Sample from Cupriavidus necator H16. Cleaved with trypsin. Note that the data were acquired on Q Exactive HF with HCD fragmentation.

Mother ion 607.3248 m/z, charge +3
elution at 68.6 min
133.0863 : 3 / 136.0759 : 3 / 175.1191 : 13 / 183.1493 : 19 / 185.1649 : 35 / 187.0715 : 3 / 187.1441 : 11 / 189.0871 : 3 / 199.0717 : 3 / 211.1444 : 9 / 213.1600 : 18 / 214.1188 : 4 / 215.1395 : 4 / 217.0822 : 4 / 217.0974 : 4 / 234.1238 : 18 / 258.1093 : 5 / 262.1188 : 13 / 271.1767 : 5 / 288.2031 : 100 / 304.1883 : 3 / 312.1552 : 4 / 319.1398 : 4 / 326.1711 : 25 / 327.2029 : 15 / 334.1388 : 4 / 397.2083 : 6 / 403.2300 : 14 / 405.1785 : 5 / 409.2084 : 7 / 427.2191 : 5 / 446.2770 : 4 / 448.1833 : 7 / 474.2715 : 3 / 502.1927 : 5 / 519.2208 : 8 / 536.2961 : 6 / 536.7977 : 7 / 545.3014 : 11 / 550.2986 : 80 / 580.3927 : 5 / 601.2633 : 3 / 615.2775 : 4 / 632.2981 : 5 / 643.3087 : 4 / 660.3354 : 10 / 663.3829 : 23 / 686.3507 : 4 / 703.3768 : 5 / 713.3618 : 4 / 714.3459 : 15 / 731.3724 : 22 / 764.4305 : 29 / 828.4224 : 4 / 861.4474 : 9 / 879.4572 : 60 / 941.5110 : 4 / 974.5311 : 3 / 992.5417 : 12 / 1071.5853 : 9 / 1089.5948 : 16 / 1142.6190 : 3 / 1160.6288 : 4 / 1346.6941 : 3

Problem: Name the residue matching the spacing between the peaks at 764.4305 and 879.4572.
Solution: The gap equals 115.0267 and corresponds to aspartate (D), which has a residue mass of 115.0269.

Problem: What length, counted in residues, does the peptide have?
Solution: It contains 16 residues.

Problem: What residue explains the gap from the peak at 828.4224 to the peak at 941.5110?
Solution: A gap of 113.0886 fits leucine or isoleucine (L/I), residue mass 113.0841.

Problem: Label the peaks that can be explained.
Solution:
175.1191	y1
288.2031	y2
403.2300	y3
550.2986	y4
663.3829	y5
764.4305	y6
879.4572	y7
992.5417	y8
1089.5948	y9
545.3014	y9 2+
1160.6288	y10
1346.6941	y12
213.1600	b2
327.2029	b3
474.2715	b4
660.3354	b6
731.3724	b7
828.4224	b8
941.5110	b9
271.1767	y2-NH3
861.4474	y7-H2O
974.5311	y8-H2O
1071.5853	y9-H2O
536.2961	y9-H2O 2+
1142.6190	y10-H2O
643.3087	b6-NH3
713.3618	b7-H2O
714.3459	b7-NH3
185.1649	a2
446.2770	a4
703.3768	a7
183.1493	internal PI-CO
187.0715	internal GE
187.1441	internal TI-CO
189.0871	internal DT-CO
199.0717	internal DT-H2O
211.1444	internal PI
214.1188	internal VN
215.1395	internal TI
217.0822	internal DT
234.1238	internal NF-CO
258.1093	internal GEA
262.1188	internal NF
319.1398	internal NFG
326.1711	internal PID
334.1388	internal FGE
397.2083	internal APID
405.1785	internal FGEA
427.2191	internal PIDT
448.1833	internal NFGE
536.7977	y9-H2O 2+ M+1

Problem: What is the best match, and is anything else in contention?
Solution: LVNFGEAPIDTIFDLR (secure)

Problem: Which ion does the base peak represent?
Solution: mz=288.2031; ion=y2; description=the last 2 residues (LR), charge 1+

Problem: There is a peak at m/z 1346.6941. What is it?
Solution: The m/z 1346.6941 peak is y12, meaning the last 12 residues (GEAPIDTIFDLR), charge 1+.

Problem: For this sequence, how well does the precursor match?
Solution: The theoretical m/z is 607.3245, which gives an error of +0.5 ppm.

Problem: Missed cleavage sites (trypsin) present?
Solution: The peptide contains none.